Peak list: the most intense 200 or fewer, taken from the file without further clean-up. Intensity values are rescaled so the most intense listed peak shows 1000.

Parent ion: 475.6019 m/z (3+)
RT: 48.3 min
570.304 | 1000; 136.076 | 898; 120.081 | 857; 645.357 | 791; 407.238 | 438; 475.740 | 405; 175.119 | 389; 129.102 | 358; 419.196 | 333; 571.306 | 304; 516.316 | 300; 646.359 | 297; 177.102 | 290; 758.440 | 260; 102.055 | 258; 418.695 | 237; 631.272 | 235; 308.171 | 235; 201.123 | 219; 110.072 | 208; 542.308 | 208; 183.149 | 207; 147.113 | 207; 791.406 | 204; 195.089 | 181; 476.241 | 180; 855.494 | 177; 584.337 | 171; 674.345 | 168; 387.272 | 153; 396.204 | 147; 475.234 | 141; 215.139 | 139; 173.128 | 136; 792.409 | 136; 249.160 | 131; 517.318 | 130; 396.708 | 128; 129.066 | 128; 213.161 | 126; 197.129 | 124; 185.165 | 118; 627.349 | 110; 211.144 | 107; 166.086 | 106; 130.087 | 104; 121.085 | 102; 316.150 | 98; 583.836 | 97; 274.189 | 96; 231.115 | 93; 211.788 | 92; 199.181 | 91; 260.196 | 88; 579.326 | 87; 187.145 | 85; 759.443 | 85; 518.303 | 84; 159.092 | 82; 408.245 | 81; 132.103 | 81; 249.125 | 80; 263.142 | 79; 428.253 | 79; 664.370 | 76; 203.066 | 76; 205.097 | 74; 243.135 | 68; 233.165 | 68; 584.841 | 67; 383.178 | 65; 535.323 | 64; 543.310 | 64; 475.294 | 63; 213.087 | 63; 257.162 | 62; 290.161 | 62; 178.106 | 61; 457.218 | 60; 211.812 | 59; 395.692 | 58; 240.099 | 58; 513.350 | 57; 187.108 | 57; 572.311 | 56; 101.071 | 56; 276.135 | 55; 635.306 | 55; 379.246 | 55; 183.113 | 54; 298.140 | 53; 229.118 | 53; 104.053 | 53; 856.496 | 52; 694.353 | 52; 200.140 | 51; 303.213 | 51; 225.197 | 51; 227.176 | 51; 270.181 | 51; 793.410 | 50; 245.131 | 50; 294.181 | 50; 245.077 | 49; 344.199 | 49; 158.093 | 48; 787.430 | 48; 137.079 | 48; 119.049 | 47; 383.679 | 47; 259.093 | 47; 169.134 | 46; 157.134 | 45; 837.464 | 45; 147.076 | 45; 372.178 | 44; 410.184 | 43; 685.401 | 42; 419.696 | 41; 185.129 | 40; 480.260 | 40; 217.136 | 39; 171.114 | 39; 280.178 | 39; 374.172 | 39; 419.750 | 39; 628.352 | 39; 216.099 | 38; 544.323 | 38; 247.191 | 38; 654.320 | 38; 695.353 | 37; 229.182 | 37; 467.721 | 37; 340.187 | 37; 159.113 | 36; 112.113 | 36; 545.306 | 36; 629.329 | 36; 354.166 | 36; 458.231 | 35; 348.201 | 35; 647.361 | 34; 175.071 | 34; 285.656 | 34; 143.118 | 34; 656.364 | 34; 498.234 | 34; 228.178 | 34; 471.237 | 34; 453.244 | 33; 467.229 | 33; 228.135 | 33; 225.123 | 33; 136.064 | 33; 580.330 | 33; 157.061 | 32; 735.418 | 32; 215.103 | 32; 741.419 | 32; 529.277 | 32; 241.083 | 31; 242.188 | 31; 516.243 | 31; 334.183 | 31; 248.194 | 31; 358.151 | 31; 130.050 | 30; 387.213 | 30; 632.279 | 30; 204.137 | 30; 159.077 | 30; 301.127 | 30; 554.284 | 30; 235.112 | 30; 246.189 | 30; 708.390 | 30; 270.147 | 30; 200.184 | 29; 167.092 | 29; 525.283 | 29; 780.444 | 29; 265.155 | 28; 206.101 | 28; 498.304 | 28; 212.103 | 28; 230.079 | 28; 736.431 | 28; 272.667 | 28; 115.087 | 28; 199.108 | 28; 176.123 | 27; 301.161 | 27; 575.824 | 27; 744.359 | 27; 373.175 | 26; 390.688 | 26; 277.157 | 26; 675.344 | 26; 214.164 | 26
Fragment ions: [(102.055, "imm(E)"), (110.072, "imm(H)"), (136.076, "imm(Y)"), (137.079, "imm(Y) isotope"), (158.093, "y1-17"), (167.092, "a2"), (175.119, "y1"), (176.123, "y1 isotope"), (195.089, "b2"), (257.162, "y2-17"), (270.181, "internal GIV"), (274.189, "y2"), (280.178, "a3"), (285.656, "b5^2"), (290.161, "b3-18"), (308.171, "b3"), (334.183, "b6^2"), (340.187, "internal PLE"), (354.166, "internal LEE-18"), (372.178, "internal LEE"), (379.246, "a4"), (387.272, "y3"), (407.238, "b4"), (408.245, "b4 isotope"), (428.253, "y7^2"), (498.304, "y4-18"), (516.316, "y4"), (517.318, "y4 isotope"), (542.308, "a5"), (543.310, "a5 isotope"), (570.304, "b5"), (571.306, "b5 isotope"), (572.311, "b5 2nd isotope"), (627.349, "y5-18"), (628.352, "y5-18 isotope"), (645.357, "y5"), (646.359, "y5 isotope"), (647.361, "y5 2nd isotope"), (741.419, "y6-17"), (758.440, "y6"), (759.443, "y6 isotope"), (780.444, "b7"), (855.494, "y7"), (856.496, "y7 isotope")]
Best candidate: HGIVYPLEELVR
Confidence in the match: 0.99
Modifications: none
Formula: C66H105N17O18
Theoretical neutral mass: 1423.7823 Da
Share of listed intensity explained: 39%
Cleavages seen: 10 of 11
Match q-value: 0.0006
From protein: Low specificity L-threonine aldolase (GLY1, P37303)
Position in protein: 156-167

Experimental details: The sample comes from Saccharomyces cerevisiae. The proteins underwent trypsin digestion. Recorded with HCD fragmentation (instrument: Q Exactive HF).